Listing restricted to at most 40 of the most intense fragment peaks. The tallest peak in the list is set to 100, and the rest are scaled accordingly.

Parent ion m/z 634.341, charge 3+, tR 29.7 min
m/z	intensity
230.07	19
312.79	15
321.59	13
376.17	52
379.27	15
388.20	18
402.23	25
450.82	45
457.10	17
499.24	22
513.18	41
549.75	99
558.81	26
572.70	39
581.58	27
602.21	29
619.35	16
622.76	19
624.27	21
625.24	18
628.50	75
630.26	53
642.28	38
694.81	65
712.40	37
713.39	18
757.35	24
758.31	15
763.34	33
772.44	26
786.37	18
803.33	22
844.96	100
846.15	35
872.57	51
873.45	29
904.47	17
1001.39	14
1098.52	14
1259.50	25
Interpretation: (tmt)-RVTGC(cam)PPFDEHK(tmt)
P(correct): 99%
Other possibilities: none close
Elemental formula: C78[13C]8H135N21[15N]2O23S | Calculated mass: 1900.0031 Da | Matched intensity: 60% | Protein match: von Willebrand factor (VWF, P04275) | Protein positions: 2689-2700 | Measured neutral mass: 1900.001 Da | Order not shown by the fragments: R1-C5
Interpreted peaks:
  321.59 y3 2+
  376.17 y1
  379.27 y4 2+
  402.23 b5 2+
  450.82 b6 2+
  499.24 b7 2+
  513.18 y2
  549.75 y7 2+
  572.70 b8 2+
  624.27 y3-H2O
  628.50 prec-H2O 3+
  630.26 b9 2+ or y8 2+
  642.28 y3
  694.81 b10 2+
  757.35 y4
  763.34 b11 2+
  786.37 b5-NH3
  803.33 b5
  904.47 y5
  1001.39 y6
  1098.52 y7
  1259.50 b9

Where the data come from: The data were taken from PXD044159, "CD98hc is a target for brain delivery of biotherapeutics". The sample is from Homo sapiens. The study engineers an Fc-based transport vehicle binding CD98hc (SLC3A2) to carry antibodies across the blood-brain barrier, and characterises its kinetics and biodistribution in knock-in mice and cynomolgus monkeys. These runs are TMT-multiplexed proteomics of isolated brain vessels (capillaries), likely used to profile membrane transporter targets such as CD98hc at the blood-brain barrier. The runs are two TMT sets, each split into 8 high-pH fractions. Peptides were produced with trypsin as the protease. Mass spectrometer: Orbitrap Fusion. Fragmentation method: CID. Fragments were measured at unit resolution, so match them within 0.5 m/z.